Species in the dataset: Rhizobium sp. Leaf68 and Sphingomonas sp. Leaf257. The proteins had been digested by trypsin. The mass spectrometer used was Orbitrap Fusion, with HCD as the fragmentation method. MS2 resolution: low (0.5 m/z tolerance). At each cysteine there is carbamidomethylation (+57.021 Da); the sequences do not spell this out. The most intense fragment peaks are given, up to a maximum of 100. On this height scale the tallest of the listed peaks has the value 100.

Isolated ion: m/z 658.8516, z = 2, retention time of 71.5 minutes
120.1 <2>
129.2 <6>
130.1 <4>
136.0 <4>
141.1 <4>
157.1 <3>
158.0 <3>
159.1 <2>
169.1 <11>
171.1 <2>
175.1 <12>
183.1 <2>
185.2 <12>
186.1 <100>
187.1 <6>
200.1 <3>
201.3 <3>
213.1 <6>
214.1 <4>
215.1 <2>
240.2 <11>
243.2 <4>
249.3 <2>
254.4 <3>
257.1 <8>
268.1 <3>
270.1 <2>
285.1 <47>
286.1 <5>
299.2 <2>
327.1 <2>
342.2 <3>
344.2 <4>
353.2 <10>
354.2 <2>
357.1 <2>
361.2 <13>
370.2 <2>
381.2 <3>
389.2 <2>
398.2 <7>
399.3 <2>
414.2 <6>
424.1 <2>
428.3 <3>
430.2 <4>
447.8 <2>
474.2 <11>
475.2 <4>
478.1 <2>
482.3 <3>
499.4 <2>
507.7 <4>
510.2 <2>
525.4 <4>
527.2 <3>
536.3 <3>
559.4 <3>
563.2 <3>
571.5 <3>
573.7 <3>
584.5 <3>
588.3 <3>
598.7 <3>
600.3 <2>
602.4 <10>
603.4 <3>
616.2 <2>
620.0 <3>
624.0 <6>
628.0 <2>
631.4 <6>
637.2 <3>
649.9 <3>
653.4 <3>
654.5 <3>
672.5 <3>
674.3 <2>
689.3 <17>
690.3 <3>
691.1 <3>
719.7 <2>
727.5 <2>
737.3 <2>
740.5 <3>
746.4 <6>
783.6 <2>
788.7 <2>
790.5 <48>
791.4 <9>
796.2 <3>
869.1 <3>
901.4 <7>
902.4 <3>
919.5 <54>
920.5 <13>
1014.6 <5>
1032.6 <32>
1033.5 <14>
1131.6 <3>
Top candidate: ANVLETSQLWR
Estimated probability: 99%
Other contenders: n/a
PTMs: none
Elemental formula: C58H93N17O18
Calculated mass: 1315.6884 Da
Mass error: +0.2 ppm
Explained intensity: 65%
Backbone bonds with an ion: 9 of 10
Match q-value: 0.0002
Residues the ladder does not order: A1-N2
Peaks accounted for:
157.1 → y1-18
169.1 → b2-17
175.1 → y1
186.1 → b2
257.1 → a3
268.1 → b3-17
285.1 → b3
344.2 → y2-17
361.2 → y2
370.2 → a4
381.2 → b4-17
398.2 → b4
399.3 → b4 isotope
474.2 → y3
475.2 → y3 isotope
510.2 → b5-17
527.2 → b5
602.4 → y4
603.4 → y4 isotope
689.3 → y5
690.3 → y5 isotope
790.5 → y6
791.4 → y6 isotope
901.4 → y7-18
919.5 → y7
920.5 → y7 isotope
1032.6 → y8
1033.5 → y8 isotope
1131.6 → y9